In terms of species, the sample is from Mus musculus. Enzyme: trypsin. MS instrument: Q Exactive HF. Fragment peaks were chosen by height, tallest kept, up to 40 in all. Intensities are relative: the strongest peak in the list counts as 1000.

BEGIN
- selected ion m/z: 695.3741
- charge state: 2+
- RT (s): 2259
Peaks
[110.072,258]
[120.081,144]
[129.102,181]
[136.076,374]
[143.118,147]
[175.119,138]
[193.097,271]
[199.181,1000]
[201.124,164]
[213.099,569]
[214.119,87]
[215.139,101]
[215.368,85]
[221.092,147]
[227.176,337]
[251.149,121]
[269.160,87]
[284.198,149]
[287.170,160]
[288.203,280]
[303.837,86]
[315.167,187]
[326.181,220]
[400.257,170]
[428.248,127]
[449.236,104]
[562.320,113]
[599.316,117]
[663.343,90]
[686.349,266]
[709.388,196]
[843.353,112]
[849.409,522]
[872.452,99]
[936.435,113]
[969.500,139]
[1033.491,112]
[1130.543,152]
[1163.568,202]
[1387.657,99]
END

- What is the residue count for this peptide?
  Residue count: 14.

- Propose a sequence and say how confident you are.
  ILGSGIYSSSVLHG
P(correct): 0.99

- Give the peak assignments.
  110.072 (immonium H); 136.076 (immonium Y); 199.181 (a2); 213.099 (y2); 227.176 (b2); 251.149 (int. LH); 284.198 (b3); 315.167 (int. LGSG); 326.181 (y3); 400.257 (a5); 428.248 (b5); 599.316 (y6); 686.349 (y7); 849.409 (y8); 1163.568 (y12)

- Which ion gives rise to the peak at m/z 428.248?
  At m/z 428.248 the ion is b5, which denotes the first 5 residues (ILGSG), charge 1+.

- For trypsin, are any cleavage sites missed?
  There are none.